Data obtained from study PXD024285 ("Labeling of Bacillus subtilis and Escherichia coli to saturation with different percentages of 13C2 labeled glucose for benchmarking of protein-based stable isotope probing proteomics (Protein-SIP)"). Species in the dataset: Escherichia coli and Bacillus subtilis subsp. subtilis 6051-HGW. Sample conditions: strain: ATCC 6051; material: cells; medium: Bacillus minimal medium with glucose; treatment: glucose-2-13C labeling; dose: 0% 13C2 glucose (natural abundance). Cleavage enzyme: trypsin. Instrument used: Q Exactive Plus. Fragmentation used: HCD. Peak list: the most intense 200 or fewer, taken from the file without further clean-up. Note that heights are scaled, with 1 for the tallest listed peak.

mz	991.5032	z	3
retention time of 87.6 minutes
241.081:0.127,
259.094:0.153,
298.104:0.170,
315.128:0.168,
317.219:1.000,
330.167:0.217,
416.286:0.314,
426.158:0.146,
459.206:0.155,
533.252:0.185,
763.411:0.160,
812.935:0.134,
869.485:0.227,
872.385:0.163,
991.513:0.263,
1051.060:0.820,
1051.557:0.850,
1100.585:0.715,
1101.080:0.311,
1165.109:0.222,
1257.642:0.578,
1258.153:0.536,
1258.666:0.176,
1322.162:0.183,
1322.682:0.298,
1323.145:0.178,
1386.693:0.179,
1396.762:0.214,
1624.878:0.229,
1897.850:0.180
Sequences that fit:
#1 SLEEGQEVSFEIVEGNRGPQASNVVK[Carbamidomethyl]L (40%)
What each peak is:
317.219 y2
416.286 y3
1396.762 y13
763.411 y14++
1624.878 y15
812.935 y15++
869.485 y16++
1051.060 y19++
1100.585 y20++
1165.109 y21++
1257.642 y23++
1322.162 y24++
1386.693 y25++
330.167 b3
459.206 b4
872.385 b8
241.081 internal-EE-H2O
259.094 internal-EE
315.128 internal-EGQ
1051.557 y19++ M+1
1101.080 y20++ M+1
1258.153 y23++ M+1
1258.666 y23++ M+2